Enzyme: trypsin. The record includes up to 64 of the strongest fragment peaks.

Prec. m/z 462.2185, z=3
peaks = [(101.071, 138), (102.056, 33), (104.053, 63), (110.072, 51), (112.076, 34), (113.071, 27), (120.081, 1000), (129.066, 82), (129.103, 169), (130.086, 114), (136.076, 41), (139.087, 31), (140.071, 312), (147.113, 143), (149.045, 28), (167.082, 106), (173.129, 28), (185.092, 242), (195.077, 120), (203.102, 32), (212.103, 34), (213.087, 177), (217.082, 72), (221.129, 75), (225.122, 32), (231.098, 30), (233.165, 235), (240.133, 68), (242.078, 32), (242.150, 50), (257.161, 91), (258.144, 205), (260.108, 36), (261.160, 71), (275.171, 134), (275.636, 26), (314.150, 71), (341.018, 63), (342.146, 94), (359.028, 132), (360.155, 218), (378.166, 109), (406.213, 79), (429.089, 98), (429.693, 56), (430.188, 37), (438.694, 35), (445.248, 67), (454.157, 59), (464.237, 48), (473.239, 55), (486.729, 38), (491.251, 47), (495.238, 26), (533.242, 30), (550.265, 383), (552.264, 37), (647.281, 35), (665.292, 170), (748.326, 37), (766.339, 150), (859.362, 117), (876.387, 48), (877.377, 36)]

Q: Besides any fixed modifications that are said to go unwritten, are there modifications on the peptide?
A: No, there is none to report.

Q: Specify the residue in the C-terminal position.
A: The residue is lysine (K).

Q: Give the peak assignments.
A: {"y1 +K": 147.113, "y2 +Q": 275.171, "y3 +M": 406.213, "y5 +SG": 550.265, "y5²⁺": 275.636, "y6 +D": 665.292, "y7 +T": 766.339, "b2 +ET": 231.098, "b3 +F": 378.166, "b4 +L": 491.251, "y1-H2O": 129.103, "y1-NH3": 130.086, "y2-H2O": 257.161, "y2-NH3": 258.144, "y5-NH3": 533.242, "y6-H2O": 647.281, "y7-H2O": 748.326, "y8-H2O": 876.387, "y8-NH3": 877.377, "y8-H2O²⁺": 438.694, "y9-H2O²⁺": 495.238, "b2-H2O": 213.087, "b3-H2O": 360.155, "b4-H2O": 473.239, "a1": 102.056, "a2": 203.102, "TD internal": 217.082, "FL-CO internal": 233.165, "LQ internal": 242.150, "MQ internal": 260.108, "FL internal": 261.160, "immonium Q": 101.071, "immonium M": 104.053, "immonium F": 120.081}

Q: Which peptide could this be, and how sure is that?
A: ETFLQTDSGMQK
Est. probability: 99%

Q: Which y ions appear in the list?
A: y1, y2, y3, y5, y6 and y7.

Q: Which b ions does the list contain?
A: b2, b3 and b4.

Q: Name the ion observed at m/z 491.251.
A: The m/z 491.251 peak is b4, meaning the first 4 residues (ETFL), charge 1+.